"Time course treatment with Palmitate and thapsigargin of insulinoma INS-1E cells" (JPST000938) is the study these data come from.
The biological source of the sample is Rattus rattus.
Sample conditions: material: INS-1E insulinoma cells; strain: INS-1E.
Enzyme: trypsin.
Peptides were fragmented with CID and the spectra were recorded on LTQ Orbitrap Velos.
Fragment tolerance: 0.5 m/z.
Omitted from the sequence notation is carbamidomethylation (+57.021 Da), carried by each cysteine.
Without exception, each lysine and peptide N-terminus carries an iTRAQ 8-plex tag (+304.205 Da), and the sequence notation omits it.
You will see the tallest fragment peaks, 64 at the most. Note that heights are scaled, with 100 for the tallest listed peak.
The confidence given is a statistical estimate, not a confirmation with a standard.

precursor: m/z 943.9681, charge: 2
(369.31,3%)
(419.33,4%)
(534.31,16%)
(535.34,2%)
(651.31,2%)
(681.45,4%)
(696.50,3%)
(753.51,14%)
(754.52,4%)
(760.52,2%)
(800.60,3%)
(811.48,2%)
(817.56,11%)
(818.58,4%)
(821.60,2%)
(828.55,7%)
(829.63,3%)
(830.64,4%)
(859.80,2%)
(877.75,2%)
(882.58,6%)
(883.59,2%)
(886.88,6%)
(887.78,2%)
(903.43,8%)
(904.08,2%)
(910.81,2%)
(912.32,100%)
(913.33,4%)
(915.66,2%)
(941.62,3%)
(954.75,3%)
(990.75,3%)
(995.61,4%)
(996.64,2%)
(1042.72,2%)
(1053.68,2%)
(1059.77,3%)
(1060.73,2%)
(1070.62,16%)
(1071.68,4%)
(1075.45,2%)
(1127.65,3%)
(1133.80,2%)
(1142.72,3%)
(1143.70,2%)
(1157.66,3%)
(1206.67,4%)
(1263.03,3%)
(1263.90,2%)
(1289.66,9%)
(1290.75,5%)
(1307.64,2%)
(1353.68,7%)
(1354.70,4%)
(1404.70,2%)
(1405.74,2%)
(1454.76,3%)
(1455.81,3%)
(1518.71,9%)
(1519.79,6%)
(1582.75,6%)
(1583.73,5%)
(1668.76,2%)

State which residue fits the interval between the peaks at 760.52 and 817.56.
The gap comes to 57.04. The residue that fits is glycine (G), residue mass 57.02.

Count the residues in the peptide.
Peptide length = 13 residues.

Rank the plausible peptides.
1. NDFFLEGPFM[Oxidation]PPR [confident, 99%]

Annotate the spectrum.
369.31 y3, 419.33 b1, 534.31 b2, 535.34 b2 13C, 681.45 b3, 760.52 y6, 811.48 b4-NH3, 817.56 y7, 818.58 y7 13C, 828.55 b4, 829.63 b4 13C, 941.62 b5, 1053.68 b6-NH3, 1070.62 b6, 1071.68 b6 13C, 1127.65 b7, 1518.71 b10, 1519.79 b10 13C

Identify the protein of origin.
Eukaryotic translation initiation factor 4 gamma 2 (Eif4g2, A0ABZ3NNC4, Rattus norvegicus), residues 347 to 359 (not unique: other genes encoding it, 3).

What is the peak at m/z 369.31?
The peak at m/z 369.31 is the ion y3, which here means the last 3 residues (PPR), charge 1+.

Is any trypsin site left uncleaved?
No site was missed.